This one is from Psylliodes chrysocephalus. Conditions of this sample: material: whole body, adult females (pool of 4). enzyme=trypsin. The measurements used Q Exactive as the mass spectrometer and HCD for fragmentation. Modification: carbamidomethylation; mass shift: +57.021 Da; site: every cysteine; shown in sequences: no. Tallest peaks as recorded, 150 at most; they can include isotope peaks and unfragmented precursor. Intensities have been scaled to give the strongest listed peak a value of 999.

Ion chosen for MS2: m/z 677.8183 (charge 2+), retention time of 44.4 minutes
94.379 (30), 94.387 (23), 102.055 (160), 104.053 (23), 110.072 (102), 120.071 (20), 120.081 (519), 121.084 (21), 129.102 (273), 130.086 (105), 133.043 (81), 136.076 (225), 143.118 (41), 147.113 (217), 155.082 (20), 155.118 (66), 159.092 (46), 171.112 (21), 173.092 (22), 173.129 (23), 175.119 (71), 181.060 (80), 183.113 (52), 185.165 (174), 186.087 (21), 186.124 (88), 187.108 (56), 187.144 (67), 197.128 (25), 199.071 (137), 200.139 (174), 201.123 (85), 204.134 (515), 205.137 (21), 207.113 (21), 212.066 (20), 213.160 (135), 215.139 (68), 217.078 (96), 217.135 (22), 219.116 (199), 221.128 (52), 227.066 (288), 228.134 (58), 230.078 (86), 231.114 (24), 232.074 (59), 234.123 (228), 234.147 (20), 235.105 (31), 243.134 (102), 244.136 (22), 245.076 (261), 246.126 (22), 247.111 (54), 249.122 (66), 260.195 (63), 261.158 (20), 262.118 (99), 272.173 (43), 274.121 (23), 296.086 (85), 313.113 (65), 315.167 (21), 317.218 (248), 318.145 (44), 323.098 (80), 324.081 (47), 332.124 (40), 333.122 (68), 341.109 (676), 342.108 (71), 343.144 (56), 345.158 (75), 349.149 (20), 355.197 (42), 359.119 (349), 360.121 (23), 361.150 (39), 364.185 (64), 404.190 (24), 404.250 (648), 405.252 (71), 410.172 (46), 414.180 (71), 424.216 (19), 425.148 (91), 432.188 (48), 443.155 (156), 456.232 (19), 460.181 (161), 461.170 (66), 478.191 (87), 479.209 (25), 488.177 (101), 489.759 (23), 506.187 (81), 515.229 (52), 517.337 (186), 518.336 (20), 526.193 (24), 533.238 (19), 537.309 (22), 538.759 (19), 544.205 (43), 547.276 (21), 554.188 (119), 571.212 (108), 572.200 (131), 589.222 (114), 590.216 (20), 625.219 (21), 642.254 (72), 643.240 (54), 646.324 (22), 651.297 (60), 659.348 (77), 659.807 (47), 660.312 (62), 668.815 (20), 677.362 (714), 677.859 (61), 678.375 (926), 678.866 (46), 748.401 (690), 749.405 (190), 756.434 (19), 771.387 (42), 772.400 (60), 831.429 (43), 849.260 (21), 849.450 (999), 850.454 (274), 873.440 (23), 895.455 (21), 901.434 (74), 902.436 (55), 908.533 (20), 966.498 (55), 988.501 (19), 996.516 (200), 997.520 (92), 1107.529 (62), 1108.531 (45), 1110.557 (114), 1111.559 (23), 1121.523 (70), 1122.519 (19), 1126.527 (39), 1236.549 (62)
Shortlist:
1) EDNFTACISLGK, 99%
Backbone bonds with an ion: 9 of 11
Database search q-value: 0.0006
From protein: Spectrin beta chain (PSYICH_LOCUS1264, A0A9P0CIG6)
Position in protein: 1964-1975
Residues whose order the peaks leave open: E1-D2, A6-C7
Fragment ions: y1 = 147.113, y2 = 204.134, y3 = 317.218, y4 = 404.250, y5 = 517.337, y7 = 748.401, y8 = 849.450, y9 = 996.516, y10 = 1110.557, b2 = 245.076, b3 = 359.119, b4 = 506.187, y1-H2O = 129.102, y1-NH3 = 130.086, y2-H2O = 186.124, y2-NH3 = 187.108, y6-H2O = 659.348, y9-H2O²⁺ = 489.759, y10-NH3²⁺ = 547.276, b2-H2O = 227.066, b3-H2O = 341.109, b4-H2O = 488.177, b5-H2O = 589.222, a1 = 102.055, a2 = 217.078, a4 = 478.191, p-H2O²⁺ = 668.815, internal LG-CO = 143.118, internal TA-H2O = 155.082, internal LG = 171.112, internal TA = 173.092, internal IS-CO = 173.129, internal IS-H2O = 183.113, internal IS = 201.123, internal FT-CO = 221.128, internal DN = 230.078, internal FT-H2O = 231.114, internal AC = 232.074, internal NF-CO = 234.123, internal CI-CO = 246.126, internal FT = 249.122, internal NF = 262.118, internal CI = 274.121, internal TAC = 333.122, internal ACI = 345.158, internal ACIS = 432.188, imm(F) = 120.081, imm(C(cam)) = 133.043, imm(F) iso1 = 121.084, y2 iso1 = 205.137, b3 iso1 = 360.121, y4 iso1 = 405.252, y5 iso1 = 518.336, y7 iso1 = 749.405, y8 iso1 = 850.454, y9 iso1 = 997.520, y10 iso1 = 1111.559